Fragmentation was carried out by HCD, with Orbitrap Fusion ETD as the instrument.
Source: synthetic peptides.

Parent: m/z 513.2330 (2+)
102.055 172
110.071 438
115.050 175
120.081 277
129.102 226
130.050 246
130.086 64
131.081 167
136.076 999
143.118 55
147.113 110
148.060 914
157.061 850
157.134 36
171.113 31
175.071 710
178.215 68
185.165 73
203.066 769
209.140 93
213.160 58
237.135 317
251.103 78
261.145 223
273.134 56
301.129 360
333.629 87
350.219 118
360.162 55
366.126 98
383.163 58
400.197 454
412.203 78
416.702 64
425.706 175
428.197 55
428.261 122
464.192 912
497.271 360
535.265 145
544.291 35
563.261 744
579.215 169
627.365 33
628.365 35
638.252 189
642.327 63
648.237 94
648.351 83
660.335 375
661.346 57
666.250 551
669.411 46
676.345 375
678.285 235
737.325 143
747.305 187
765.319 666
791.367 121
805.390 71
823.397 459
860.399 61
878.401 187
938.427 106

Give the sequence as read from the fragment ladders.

Precursor m/z 513.2330 at 2+ works out to 1024.451 Da neutral mass.

y ions, from the C-terminus, starting at water plus a proton (19.018):
y1 148.060: +129.042 = E
y2 261.145: +113.085 = L/I
y4 497.271: +236.126 = perhaps H + V (order unknown)
y5 660.335: +163.064 = Y
y6 823.397: +163.062 = Y
y7 938.427: +115.030 = D
Intact peptide (MH+) less the final y ion: 87.03 = S

b ladder from the N-terminus, baseline proton = 1.007:
b2 203.066: +202.059 = perhaps A + M, or D + S (order unknown)
b3 366.126: +163.060 = Y
b5 666.250: +300.124 = perhaps H + Y, or N + W (order unknown)
b6 765.319: +99.069 = V
b7 878.401: +113.082 = L/I
(MH+ - H2O) less the final b ion: 129.05 = E

Between the cleavages of b 666.250 and y 497.271, by the precursor mass: 137.06 = H

Match: SDYYHVLE, calculated mass 1024.450 Da. These steps cannot tell L from I.

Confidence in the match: 0.99
Fragment ions:
immonium Y: 136.076
y1: 148.060
int(YYH): 464.192
b2: 203.066
int(YYHV): 563.261
a2: 175.071
b6: 765.319
b5: 666.250
y6: 823.397
int(YHV): 400.197
immonium H: 110.071
y5: 660.335
int(YH): 301.129
y4: 497.271
int(HV): 237.135
y1-H2O: 130.050
y2: 261.145
a5: 638.252
b7: 878.401
b6-H2O: 747.305
immonium E: 102.055
int(DYYH): 579.215
a6: 737.325
int(HVL): 350.219
y7: 938.427
b3: 366.126
b5-H2O: 648.237
int(HV-CO): 209.140
b5(2+): 333.629
y6(2+): 412.203
int(VL-CO): 185.165
y6-H2O: 805.390
y5-H2O: 642.327
b7-H2O: 860.399
int(VL): 213.160
b6(2+): 383.163
y5 iso1: 661.346
int(YH-CO): 273.134